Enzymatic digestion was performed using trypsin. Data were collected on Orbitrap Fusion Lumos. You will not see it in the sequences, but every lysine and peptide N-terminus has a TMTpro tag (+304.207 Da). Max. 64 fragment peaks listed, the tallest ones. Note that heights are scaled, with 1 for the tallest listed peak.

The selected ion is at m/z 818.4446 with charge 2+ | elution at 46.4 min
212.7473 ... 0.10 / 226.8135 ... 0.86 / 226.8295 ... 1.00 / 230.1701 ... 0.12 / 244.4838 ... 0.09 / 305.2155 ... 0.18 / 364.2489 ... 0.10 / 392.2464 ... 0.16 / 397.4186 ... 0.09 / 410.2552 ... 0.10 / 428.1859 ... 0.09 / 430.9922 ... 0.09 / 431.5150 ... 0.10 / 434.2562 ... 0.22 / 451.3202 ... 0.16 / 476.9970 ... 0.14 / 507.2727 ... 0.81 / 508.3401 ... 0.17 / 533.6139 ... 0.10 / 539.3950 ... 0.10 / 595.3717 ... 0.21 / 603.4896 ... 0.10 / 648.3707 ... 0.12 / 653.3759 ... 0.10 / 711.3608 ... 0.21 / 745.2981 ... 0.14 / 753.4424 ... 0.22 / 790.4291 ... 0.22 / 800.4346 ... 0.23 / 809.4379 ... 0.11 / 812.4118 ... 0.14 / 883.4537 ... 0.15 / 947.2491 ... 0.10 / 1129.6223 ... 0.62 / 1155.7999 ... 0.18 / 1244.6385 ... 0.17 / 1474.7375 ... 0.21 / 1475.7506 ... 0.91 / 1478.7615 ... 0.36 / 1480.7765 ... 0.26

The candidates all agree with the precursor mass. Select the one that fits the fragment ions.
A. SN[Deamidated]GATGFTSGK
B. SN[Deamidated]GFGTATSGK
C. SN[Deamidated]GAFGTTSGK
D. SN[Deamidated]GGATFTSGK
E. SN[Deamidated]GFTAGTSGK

Answer: E (SN[Deamidated]GFTAGTSGK).

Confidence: confident, 99%
Explained peaks:
ion	m/z
b2	507.2727
y9	1129.6223
y5	753.4424
y3	595.3717
b4	711.3608
cleaved tag	305.2155
y10	1244.6385
y2	508.3401
y1	451.3202
b1	392.2464
b6	883.4537
b5	812.4118
p-H2O(2+)	809.4379
a1	364.2489